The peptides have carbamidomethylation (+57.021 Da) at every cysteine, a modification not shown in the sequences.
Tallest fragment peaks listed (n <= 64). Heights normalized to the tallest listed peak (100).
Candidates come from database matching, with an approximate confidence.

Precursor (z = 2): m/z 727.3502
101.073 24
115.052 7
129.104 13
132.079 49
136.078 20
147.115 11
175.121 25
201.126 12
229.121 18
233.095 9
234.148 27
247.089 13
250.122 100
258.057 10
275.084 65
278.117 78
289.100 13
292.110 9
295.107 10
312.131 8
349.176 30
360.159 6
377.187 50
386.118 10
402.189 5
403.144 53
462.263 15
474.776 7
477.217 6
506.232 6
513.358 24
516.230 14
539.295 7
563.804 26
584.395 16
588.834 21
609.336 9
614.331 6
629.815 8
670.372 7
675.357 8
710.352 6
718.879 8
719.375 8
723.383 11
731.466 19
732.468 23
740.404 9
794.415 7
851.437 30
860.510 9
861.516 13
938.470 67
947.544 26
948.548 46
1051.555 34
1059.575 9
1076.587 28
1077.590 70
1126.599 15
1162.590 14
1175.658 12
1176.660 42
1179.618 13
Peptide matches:
* NCQLSGANFIDSK: 99%
Elemental formula: C60H96N18O22S
Share of listed intensity explained: 34%
Bond coverage: 11 of 12
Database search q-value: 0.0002
Fragment assignments: 938.470 y9; 275.084 b2; 403.144 b3; 1051.555 y10; 349.176 y3; 851.437 y8; 234.148 y2; 101.073 Imm-Q; 462.263 y4; 516.230 b4; 1162.590 y11-NH3; 129.104 y1-H2O; 1179.618 y11; 247.089 a2; 147.115 y1; 723.383 y6; 386.118 b3-NH3; 258.057 b2-NH3; 609.336 y5; 794.415 y7
Further peaks fit a co-eluting peptide: NYVESEFAPLKR (2+, m/z 726.89): 175.121 y1; 278.117 b2; 377.187 b3; 506.232 b4; 513.358 y4; 584.395 y5; 731.466 y6; 860.510 y7; 947.544 y8; 1076.587 y9; 1175.658 y10

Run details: Sample conditions: material: bacterial cells; medium: meat simulation medium; time: exponential growth phase. For digestion, trypsin was used. Spectra were acquired by HCD fragmentation; the instrument was Q Exactive HF-X.